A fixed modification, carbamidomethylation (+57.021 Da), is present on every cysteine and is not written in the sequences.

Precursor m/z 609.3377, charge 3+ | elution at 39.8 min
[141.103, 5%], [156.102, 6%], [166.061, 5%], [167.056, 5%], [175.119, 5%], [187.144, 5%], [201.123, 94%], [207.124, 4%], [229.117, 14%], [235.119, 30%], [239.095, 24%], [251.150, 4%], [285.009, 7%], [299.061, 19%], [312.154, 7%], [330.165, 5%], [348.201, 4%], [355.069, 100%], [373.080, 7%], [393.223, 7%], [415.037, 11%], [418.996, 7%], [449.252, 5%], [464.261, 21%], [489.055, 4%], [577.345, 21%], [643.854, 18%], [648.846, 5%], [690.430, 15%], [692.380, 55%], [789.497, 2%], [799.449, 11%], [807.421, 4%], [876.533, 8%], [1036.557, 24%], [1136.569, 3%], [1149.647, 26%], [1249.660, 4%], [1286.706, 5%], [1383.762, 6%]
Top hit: DITLPHLCSVLLAFAR (confident)
Modified residues: only the fixed ones
Elemental formula: C83H136N22O22S
Precursor error: -0.4 ppm
Backbone bonds with an ion: 13 of 15
From protein: FAST kinase domain-containing protein 4 (TBRG4, Q969Z0)
Species: Homo sapiens
Measured neutral mass: 1824.991 Da
What each peak is: 175.119 = y1 | 201.123 = a2 | 207.124 = internal PH-CO | 229.117 = b2 | 235.119 = internal PH | 251.150 = internal HL | 312.154 = b3-H2O | 330.165 = b3 | 348.201 = internal LPH | 393.223 = y3 | 449.252 = internal TLPH | 464.261 = y4 | 577.345 = y5 | 643.854 = y11^2+ | 690.430 = y6 | 692.380 = y12^2+ | 789.497 = y7 | 799.449 = y14^2+ | 876.533 = y8 | 1036.557 = y9 | 1136.569 = b10 | 1149.647 = y10 | 1249.660 = b11 | 1286.706 = y11 | 1383.762 = y12

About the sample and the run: Sample from Homo sapiens. Recorded for this sample: run type: fraction series; strain: Hep3B; material: cells; health: hepatocellular carcinoma; method: Q Exactive, data-dependent LC-MS/MS; fraction: fraction 21. Fragmented by HCD.